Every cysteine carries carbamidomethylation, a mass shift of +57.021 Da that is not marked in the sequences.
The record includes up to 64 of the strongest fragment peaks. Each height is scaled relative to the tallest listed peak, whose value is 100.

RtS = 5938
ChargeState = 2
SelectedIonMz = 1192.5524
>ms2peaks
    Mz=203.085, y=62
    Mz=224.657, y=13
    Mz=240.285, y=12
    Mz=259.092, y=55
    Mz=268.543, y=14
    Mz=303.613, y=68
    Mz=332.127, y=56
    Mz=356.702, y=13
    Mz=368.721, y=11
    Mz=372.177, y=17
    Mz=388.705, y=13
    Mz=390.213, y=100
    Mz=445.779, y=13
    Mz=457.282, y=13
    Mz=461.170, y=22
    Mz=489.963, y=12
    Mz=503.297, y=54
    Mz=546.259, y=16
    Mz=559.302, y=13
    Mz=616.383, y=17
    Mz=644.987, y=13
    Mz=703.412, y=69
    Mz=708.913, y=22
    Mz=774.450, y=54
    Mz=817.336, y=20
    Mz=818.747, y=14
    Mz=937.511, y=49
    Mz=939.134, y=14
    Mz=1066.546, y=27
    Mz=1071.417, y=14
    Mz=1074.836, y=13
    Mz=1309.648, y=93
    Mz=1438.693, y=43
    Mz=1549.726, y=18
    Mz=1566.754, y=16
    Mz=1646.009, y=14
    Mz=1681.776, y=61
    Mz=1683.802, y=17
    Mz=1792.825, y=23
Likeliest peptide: AMEELQDQEGWEYASLIGWK with an M+1 precursor
Reliability: probable, 90%
PTMs: none
Chemical formula: C107H155N25O35S
Monoisotopic mass: 2382.0838 Da
Share of listed intensity explained: 72%
Backbone bonds with an ion: 14 of 19
Protein's organism: Homo sapiens
Observed mass: 2383.090 Da (M+1 peak)
Residues whose order the peaks leave open: A1-M2, L5-Q6, G10-W11, G18-K20
Assigned peaks:
- b2, 203.09
- internal EE, 259.09
- b3, 332.13
- internal EEL, 372.18
- y3, 390.21
- b4, 461.17
- y4, 503.30
- y5, 616.38
- y6, 703.41
- y7, 774.45
- b7, 817.34
- y8, 937.51
- y9, 1066.55
- y11, 1309.65
- y12, 1438.69
- y13-NH3, 1549.73
- y13, 1566.75
- y14, 1681.78
- y15-NH3, 1792.83

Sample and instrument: The analysed material came from Homo sapiens. The sample: strain: primary adipose-derived stem cells; medium: StemPro E8 serum- and albumin-free medium; time: 24 h preconditioning; method: nanoUPLC C18 reversed phase, Q Exactive Plus, positive mode, label-free. Proteolysis: trypsin. Fragmentation type: HCD.